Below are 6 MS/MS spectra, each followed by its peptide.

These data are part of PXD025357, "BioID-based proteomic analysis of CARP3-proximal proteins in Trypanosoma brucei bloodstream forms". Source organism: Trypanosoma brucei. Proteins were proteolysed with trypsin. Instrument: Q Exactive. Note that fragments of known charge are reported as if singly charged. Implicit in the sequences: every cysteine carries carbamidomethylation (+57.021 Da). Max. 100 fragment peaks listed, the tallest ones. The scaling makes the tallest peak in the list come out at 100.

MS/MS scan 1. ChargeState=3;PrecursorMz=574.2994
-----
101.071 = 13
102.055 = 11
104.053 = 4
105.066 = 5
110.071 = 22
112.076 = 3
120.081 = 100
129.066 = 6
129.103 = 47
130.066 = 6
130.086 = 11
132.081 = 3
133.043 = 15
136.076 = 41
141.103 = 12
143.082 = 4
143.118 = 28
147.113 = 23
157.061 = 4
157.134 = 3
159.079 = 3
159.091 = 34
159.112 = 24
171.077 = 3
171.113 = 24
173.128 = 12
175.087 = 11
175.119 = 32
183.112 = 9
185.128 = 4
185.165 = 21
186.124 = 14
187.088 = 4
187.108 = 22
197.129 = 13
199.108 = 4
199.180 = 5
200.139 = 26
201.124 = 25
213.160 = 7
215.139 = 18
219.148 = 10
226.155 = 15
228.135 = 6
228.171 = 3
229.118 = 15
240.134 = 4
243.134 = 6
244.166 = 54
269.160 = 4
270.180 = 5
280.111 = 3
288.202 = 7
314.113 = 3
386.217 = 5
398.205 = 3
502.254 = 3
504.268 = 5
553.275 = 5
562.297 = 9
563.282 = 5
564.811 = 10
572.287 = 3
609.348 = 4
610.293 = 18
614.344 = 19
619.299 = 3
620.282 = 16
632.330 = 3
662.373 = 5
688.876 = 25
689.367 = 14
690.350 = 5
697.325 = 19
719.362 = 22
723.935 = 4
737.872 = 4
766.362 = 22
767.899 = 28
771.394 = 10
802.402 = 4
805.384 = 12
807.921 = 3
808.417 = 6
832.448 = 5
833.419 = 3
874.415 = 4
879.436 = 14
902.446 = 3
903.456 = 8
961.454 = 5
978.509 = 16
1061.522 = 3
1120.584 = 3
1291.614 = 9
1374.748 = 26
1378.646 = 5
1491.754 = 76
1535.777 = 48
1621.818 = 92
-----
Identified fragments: 147.113 (y1 +K), 244.166 (y2 +P), 562.297 (y5 +FGN), 564.811 (y10++), 614.344 (y11++ +V), 1374.748 (y12 +F), 767.899 (y13++ +C), 1621.818 (y14 +S), 187.108 (b2 +VS), 129.103 (y1-H2O), 130.086 (y1-NH3), 226.155 (y2-H2O), 398.205 (y4-NH3), 802.402 (y14-H2O++), 159.112 (a2), 120.081 (immonium F), 133.043 (immonium C(cam))
First choice: VSCFVRPVDVFGNPK
Confidence: very high
Other contenders: none found

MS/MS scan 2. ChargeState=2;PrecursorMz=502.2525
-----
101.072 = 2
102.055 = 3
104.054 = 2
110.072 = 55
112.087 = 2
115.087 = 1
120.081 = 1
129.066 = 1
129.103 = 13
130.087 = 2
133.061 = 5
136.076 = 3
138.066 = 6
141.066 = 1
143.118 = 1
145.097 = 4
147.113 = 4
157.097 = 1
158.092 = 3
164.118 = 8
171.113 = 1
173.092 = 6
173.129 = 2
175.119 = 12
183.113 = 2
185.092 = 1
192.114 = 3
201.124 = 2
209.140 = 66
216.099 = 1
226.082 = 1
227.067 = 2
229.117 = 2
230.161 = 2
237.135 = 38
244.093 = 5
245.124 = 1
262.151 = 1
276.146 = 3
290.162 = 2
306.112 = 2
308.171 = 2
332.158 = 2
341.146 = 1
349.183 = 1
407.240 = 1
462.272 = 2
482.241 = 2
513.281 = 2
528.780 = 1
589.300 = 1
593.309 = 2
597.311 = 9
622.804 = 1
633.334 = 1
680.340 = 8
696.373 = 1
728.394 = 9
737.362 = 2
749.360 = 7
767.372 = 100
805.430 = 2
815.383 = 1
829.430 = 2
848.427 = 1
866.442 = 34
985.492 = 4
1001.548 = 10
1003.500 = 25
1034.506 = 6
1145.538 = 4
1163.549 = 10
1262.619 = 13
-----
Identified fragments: 175.119 (y1 +R), 262.151 (y2 +S), 349.183 (y3 +S), 462.272 (y4 +L), 593.309 (y5 +M), 680.340 (y6 +S), 767.372 (y7 +S), 866.442 (y8 +V), 237.135 (b2 +HV), 158.092 (y1-NH3), 245.124 (y2-NH3), 332.158 (y3-NH3), 749.360 (y7-H2O), 848.427 (y8-H2O), 209.140 (a2), 1003.500 (precursor), 173.129 (internal-LS-CO), 183.113 (internal-LS-H2O), 201.124 (internal-LS), 306.112 (internal-SSM), 104.054 (immonium M), 110.072 (immonium H), 112.087 (immonium R-NH3)
First choice: HVSSMLSSR
Confidence: very high
Other contenders: none found

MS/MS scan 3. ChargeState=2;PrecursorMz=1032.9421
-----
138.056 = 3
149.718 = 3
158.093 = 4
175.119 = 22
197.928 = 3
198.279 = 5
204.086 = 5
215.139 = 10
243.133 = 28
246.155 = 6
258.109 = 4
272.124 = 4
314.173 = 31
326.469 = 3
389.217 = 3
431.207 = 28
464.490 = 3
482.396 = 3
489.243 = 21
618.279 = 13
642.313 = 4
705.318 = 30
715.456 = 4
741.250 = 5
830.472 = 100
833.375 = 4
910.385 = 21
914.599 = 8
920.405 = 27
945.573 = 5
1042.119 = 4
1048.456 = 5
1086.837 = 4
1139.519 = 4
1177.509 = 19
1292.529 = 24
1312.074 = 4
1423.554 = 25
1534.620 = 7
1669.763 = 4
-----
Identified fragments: 175.119 (y1 +R), 246.155 (y2 +A), 489.243 (y5 +GGE), 618.279 (y6 +E), 705.318 (y7 +S), 833.375 (y8 +Q), 920.405 (y9 +S), 1048.456 (y10 +Q), 1177.509 (y11 +E), 1292.529 (y12 +D), 1423.554 (y13 +M), 243.133 (b2 +LE), 314.173 (b3 +A), 642.313 (b6 +AEQ), 158.093 (y1-NH3), 1534.620 (y14-NH3), 215.139 (a2), 258.109 (internal-EQ), 272.124 (internal-EAA)
First choice: LEAAEQMDEQSQSEGGEAR
Confidence: very high
Other contenders: none found

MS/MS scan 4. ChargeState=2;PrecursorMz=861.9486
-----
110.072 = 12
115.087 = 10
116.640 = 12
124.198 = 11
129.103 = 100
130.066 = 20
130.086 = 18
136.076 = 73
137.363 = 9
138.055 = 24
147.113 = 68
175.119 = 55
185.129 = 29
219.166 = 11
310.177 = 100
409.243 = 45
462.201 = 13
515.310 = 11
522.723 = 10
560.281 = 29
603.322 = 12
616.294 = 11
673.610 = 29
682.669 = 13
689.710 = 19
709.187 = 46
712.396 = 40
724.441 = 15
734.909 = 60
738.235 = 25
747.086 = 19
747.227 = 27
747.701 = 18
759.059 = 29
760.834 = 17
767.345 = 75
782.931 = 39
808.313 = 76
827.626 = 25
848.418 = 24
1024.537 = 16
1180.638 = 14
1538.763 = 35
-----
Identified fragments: 147.113 (y1 +K), 310.177 (y2 +Y), 409.243 (y3 +V), 1024.537 (y9), 1180.638 (y11 +GV), 1538.763 (y14 +TEQ), 185.129 (b2 +AL), 129.103 (y1-H2O), 130.086 (y1-NH3), 136.076 (immonium Y)
First choice: ALTEQGVKDGSEVVYK
Confidence: high
Other contenders: none found

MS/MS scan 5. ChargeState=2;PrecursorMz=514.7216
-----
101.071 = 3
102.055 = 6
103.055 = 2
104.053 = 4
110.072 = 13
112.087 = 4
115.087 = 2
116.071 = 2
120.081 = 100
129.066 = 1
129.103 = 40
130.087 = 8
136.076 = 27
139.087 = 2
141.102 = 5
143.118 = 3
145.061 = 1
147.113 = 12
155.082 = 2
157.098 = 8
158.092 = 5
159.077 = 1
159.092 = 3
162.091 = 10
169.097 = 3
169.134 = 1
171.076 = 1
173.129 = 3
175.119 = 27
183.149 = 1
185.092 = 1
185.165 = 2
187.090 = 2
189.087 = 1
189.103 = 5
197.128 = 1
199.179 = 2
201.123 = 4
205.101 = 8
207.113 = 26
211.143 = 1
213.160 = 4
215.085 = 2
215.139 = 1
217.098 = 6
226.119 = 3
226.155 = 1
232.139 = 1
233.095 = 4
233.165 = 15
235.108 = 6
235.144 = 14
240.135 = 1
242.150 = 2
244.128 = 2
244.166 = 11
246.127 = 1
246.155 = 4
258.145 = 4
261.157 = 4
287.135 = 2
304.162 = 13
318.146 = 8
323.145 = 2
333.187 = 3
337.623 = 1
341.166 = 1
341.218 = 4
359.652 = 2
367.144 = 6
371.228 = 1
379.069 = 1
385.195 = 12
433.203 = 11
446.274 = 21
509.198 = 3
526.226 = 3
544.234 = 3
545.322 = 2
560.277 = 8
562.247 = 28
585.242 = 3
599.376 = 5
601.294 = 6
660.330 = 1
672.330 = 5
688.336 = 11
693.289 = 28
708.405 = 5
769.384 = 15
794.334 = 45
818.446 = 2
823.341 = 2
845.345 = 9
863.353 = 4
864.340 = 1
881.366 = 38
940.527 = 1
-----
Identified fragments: 175.119 (y1 +R), 304.162 (y2 +E), 433.203 (y3 +E), 562.247 (y4 +E), 693.289 (y5 +M), 794.334 (y6 +T), 881.366 (y7 +S), 235.108 (b2 +FS), 158.092 (y1-NH3), 287.135 (y2-NH3), 544.234 (y4-H2O), 863.353 (y7-H2O), 864.340 (y7-NH3), 217.098 (b2-H2O), 318.146 (b3-H2O), 207.113 (a2), 171.076 (internal-ST-H2O), 189.087 (internal-ST), 205.101 (internal-TM-CO), 215.085 (internal-TM-H2O), 233.095 (internal-TM), 102.055 (immonium E), 104.053 (immonium M), 112.087 (immonium R-NH3), 120.081 (immonium F)
First choice: FSTMEEER
Confidence: very high
Other contenders: none found

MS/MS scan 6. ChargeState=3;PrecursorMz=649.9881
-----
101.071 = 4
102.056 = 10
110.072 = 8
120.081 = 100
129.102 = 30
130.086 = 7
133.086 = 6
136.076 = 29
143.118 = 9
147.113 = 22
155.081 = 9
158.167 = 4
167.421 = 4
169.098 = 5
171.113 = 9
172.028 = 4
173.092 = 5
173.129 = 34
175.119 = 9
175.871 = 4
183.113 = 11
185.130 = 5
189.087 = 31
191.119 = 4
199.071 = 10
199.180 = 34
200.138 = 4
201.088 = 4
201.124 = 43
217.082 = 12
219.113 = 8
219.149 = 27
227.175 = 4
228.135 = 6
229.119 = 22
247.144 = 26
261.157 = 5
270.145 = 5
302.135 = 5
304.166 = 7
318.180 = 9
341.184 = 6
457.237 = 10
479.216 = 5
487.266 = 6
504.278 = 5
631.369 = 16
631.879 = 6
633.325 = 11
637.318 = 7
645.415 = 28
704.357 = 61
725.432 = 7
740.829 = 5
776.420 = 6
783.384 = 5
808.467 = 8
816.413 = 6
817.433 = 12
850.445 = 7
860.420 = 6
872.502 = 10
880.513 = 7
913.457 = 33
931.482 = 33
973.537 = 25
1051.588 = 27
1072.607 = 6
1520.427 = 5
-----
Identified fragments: 147.113 (y1 +K), 504.278 (y4 +QTQ), 633.325 (y5 +E), 704.357 (y6 +A), 817.433 (y7 +L), 931.482 (y8 +N), 217.082 (b2 +DT), 129.102 (y1-H2O), 130.086 (y1-NH3), 457.237 (y8-H2O++), 199.071 (b2-H2O), 189.087 (a2), 302.135 (internal-TEA), 101.071 (immonium Q), 102.056 (immonium E)
First choice: DTSEAVTEALNLAEQTQK
Confidence: high
Other contenders: none found